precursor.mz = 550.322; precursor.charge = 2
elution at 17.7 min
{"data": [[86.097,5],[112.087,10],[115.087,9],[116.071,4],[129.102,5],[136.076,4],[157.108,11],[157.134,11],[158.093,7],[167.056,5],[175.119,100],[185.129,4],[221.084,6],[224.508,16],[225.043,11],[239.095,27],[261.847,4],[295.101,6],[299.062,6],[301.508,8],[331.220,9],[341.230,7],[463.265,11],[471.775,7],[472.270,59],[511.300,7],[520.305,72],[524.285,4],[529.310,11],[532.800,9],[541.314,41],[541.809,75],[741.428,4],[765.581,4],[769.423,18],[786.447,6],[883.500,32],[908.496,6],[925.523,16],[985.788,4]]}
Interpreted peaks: 175.119 y_1, 331.220 y_2, 185.129 b_2, 341.230 b_3, 541.314 b_5, 769.423 b_7, 925.523 b_8, 463.265 b_8(2+), 157.108 y_1-H2O, 158.093 y_1-NH3, 524.285 b_5-NH3, 908.496 b_8-NH3, 157.134 a_2, 741.428 a_7, 541.809 prec-NH3(2+), 86.097 imm L/I, 112.087 imm R-NH3
Leading candidate: ALRAEVERR
Posterior probability: 0.95
Close rivals: none found
Formula: C45H82N18O14
Calculated monoisotopic mass: 1098.6258 Da
Bonds covered: 5 of 8
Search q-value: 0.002
Source protein: SalK (OGH68_14355, A0ABY6I6C0)
Position in protein: 241-249
Measured neutral mass: 1098.629 Da
Residues the ladder does not order: A1-L2, A4-E5, V6-E7

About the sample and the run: Source species: Streptomyces peucetius subsp. caesius. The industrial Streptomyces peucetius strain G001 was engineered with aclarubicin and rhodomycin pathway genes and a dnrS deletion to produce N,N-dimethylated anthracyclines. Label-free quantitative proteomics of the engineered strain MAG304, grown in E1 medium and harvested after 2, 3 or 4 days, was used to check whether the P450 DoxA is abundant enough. Digested with trypsin. The instrument in this experiment was Q Exactive HF; ions were fragmented by HCD.